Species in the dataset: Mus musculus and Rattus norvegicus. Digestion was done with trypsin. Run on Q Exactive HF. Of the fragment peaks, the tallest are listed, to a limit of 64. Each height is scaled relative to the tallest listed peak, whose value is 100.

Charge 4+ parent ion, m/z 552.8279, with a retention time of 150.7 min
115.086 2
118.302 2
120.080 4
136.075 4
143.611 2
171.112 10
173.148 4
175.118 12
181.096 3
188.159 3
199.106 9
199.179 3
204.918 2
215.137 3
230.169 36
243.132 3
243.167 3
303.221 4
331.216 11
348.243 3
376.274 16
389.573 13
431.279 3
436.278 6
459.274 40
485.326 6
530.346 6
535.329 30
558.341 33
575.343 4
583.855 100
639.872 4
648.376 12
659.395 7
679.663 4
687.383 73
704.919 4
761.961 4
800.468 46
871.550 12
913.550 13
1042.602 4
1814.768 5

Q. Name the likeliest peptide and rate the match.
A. [TMT6plex]-TQVELLEPPTPELK[TMT6plex]R
Estimated confidence: 99%

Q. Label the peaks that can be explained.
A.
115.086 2 unknown
118.302 2 unknown
120.080 4 unknown
136.075 4 unknown
143.611 2 unknown
171.112 10 internal PT-CO
173.148 4 unknown
175.118 12 y1+
181.096 3 internal PT-H2O
188.159 3 unknown
199.106 9 internal PT
199.179 3 unknown
204.918 2 unknown
215.137 3 internal EL-CO
230.169 36 intact tag
243.132 3 internal EL
243.167 3 unknown
303.221 4 a1+
331.216 11 b1+
348.243 3 unknown
376.274 16 unknown
389.573 13 y8+++
431.279 3 a2+
436.278 6 y5++
459.274 40 b2+
485.326 6 unknown
530.346 6 a3+
535.329 30 y7++
558.341 33 b3+
575.343 4 y8-NH3++
583.855 100 y8++
639.872 4 unknown
648.376 12 y9++
659.395 7 unknown
679.663 4 unknown
687.383 73 b4+
704.919 4 y10++
761.961 4 unknown
800.468 46 b5+
871.550 12 y5+
913.550 13 b6+
1042.602 4 b7+
1814.768 5 unknown

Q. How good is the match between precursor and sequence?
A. Using the theoretical m/z of 552.8306, one obtains an error of -4.8 ppm.

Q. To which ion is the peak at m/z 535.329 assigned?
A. Peak at m/z 535.329, assigned y7++: the last 7 residues (PTPELKR), charge 2+.

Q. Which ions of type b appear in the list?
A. b1, b2, b3, b4, b5, b6 and b7.

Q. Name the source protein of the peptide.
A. Glycogen [starch] synthase, muscle (Gys1, Q9Z1E4, Mus musculus), residues 75 to 89; the same sequence is also encoded elsewhere (other genes: 1).